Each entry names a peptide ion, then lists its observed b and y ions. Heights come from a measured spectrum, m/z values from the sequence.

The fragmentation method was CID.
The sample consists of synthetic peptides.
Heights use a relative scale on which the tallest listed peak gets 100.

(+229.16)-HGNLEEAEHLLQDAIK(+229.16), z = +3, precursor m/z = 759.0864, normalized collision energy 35
(338.216 2)[y4^2+] (367.229 2)[b1] (376.276 39)[y1] (424.251 1)[b2] (455.235 5)[b6^2+]
(489.360 26)[y2] (490.754 10)[b7^2+] (538.294 2)[b3] (555.275 17)[b8^2+] (560.397 51)[y3]
(583.858 16)[y8^2+] (623.804 100)[b9^2+] (648.380 2)[y9^2+] (651.378 3)[b4] (675.424 48)[y4]
(680.346 75)[b10^2+] (683.898 6)[y10^2+] (736.888 47)[b11^2+] (748.420 3)[y11^2+] (780.420 9)[b5]
(800.918 47)[b12^2+] (803.482 47)[y5] (858.431 75)[b13^2+] (893.950 58)[b14^2+] (909.463 12)[b6]
(916.567 70)[y6] (926.504 3)[y14^2+] (950.492 39)[b15^2+] (955.015 7)[y15^2+] (980.500 8)[b7]
(1029.651 20)[y7] (1109.542 43)[b8] (1166.709 3)[y8] (1246.601 4)[b9] (1359.685 3)[b10]

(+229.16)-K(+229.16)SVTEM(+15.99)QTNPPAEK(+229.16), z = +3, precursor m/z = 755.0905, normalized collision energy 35
(337.208 6)[y4^2+] (376.276 10)[y1] (385.734 48)[y5^2+] (387.268 2)[b3^2+] (437.792 2)[b4^2+]
(442.756 2)[y6^2+] (502.313 5)[b5^2+] (505.318 7)[y2] (576.355 15)[y3] (587.428 2)[b1]
(639.860 16)[b7^2+] (673.408 41)[y4] (674.460 14)[b2] (690.384 33)[b8^2+] (747.405 57)[b9^2+]
(770.461 100)[y5] (773.529 3)[b3] (795.932 13)[b10^2+] (874.576 2)[b4] (879.977 2)[b12^2+]
(884.504 17)[y6] (944.498 8)[b13^2+] (985.552 9)[y7] (1003.619 5)[b5] (1113.610 1)[y8]
(1150.654 2)[b6] (1278.713 1)[b7] (1379.760 2)[b8] (1493.803 9)[b9]

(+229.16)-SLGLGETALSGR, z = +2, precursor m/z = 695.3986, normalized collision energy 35
(232.140 3)[y2] (317.202 49)[b1] (319.172 9)[y3] (430.286 37)[b2] (432.257 10)[y4]
(452.248 1)[y9^2+] (487.308 59)[b3] (503.294 12)[y5] (600.392 64)[b4] (604.341 88)[y6]
(657.413 31)[b5] (733.384 11)[y7] (786.456 80)[b6] (790.405 77)[y8] (887.504 30)[b7]
(903.489 29)[y9] (958.541 59)[b8] (960.511 100)[y10] (1071.625 40)[b9] (1073.595 61)[y11]
(1158.657 12)[b10] (1215.678 18)[b11]

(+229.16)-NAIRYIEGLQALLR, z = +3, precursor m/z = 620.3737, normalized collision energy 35
(175.119 3)[y1] (288.203 4)[y2] (342.721 33)[b4^2+] (344.213 7)[b1] (401.287 8)[y3]
(415.250 23)[b2] (424.253 10)[b5^2+] (472.324 17)[y4] (480.795 11)[b6^2+] (528.334 15)[b3]
(545.316 54)[b7^2+] (573.827 28)[b8^2+] (588.343 1)[y10^2+] (600.383 19)[y5] (630.369 11)[b9^2+]
(666.393 6)[y11^2+] (684.435 1)[b4] (694.398 54)[b10^2+] (713.467 8)[y6] (722.935 8)[y12^2+]
(729.917 100)[b11^2+] (758.454 15)[y13^2+] (770.488 65)[y7] (786.459 61)[b12^2+] (843.001 21)[b13^2+]
(899.531 31)[y8] (960.583 2)[b6] (1012.615 10)[y9] (1089.625 2)[b7] (1146.647 1)[b8]
(1175.678 13)[y10] (1259.731 2)[b9] (1458.827 2)[b11]

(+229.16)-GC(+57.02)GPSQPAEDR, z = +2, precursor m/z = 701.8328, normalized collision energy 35
(287.192 6)[b1] (290.146 18)[y2] (401.688 1)[y7^2+] (419.188 12)[y3] (447.222 13)[b2]
(478.725 1)[y9^2+] (490.226 2)[y4] (504.244 16)[b3] (558.741 2)[y10^2+] (587.278 42)[y5]
(601.297 5)[b4] (688.329 16)[b5] (715.337 3)[y6] (802.369 3)[y7] (816.387 100)[b6]
(899.422 16)[y8] (956.443 18)[y9] (984.477 12)[b8] (1113.520 39)[b9] (1116.474 11)[y10]
(1228.547 64)[b10]

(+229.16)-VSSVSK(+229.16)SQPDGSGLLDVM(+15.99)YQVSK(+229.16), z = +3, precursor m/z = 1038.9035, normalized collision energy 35
(376.276 13)[y1] (416.271 4)[b2] (463.308 26)[y2] (523.834 4)[b6^2+] (562.376 17)[y3]
(567.350 4)[b7^2+] (631.379 48)[b8^2+] (689.403 13)[b5] (690.435 13)[y4] (737.419 100)[b10^2+]
(765.930 4)[b11^2+] (792.929 26)[y12^2+] (809.446 13)[b12^2+] (837.957 9)[b13^2+] (853.498 26)[y5]
(894.499 48)[b14^2+] (927.479 17)[y15^2+] (951.041 22)[b15^2+] (1000.534 17)[y6] (1008.554 83)[b16^2+]
(1058.089 30)[b17^2+] (1099.602 35)[y7] (1131.606 17)[b18^2+] (1133.693 9)[b7] (1213.138 13)[b19^2+]
(1214.629 30)[y8] (1257.170 4)[y19^2+] (1261.752 17)[b8] (1277.167 17)[b20^2+] (1326.701 13)[b21^2+]
(1327.713 17)[y9] (1350.220 4)[y21^2+] (1393.736 17)[y22^2+] (1473.831 9)[b10] (1641.872 17)[y13]

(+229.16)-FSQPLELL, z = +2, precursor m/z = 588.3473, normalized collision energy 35
(245.186 26)[y2] (374.229 7)[y3] (464.271 4)[b2] (592.329 19)[b3] (802.466 19)[b5]
(931.509 100)[b6] (1044.593 7)[b7]

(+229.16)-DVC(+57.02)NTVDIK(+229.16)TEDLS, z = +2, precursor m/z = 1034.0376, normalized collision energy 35
(345.197 5)[b1] (444.266 3)[b2] (604.296 3)[b3] (718.339 4)[b4] (752.416 8)[b9^2+]
(802.940 3)[b10^2+] (819.387 5)[b5] (867.461 6)[b11^2+] (918.455 6)[b6] (921.509 6)[y6]
(924.974 100)[b12^2+] (981.516 16)[b13^2+] (1033.482 2)[b7] (1034.593 2)[y7] (1146.566 4)[b8]
(1149.620 5)[y8] (1248.688 2)[y9] (1349.736 2)[y10] (1463.779 1)[y11] (1623.810 2)[y12]
(1722.878 2)[y13]

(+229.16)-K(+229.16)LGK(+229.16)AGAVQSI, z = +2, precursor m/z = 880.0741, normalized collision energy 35
(586.864 2)[y10^2+] (587.428 16)[b1] (593.418 12)[b5^2+] (621.929 19)[b6^2+] (657.447 42)[b7^2+]
(700.512 7)[b2] (706.981 45)[b8^2+] (757.534 7)[b3] (771.011 100)[b9^2+] (814.527 25)[b10^2+]
(1002.615 2)[y8] (1059.636 11)[y9] (1114.792 5)[b4] (1172.720 13)[y10] (1185.829 3)[b5]
(1242.850 1)[b6] (1313.887 3)[b7] (1412.956 4)[b8]

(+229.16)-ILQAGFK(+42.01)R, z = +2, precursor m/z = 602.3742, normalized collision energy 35
(175.119 6)[y1] (310.679 1)[y5^2+] (343.254 50)[b1] (345.224 4)[y2] (456.338 31)[b2]
(492.293 4)[y3] (515.318 1)[b7^2+] (549.314 20)[y4] (584.397 43)[b3] (620.352 29)[y5]
(655.434 20)[b4] (712.456 24)[b5] (748.410 34)[y6] (859.524 32)[b6] (861.494 100)[y7]
(1029.629 26)[b7]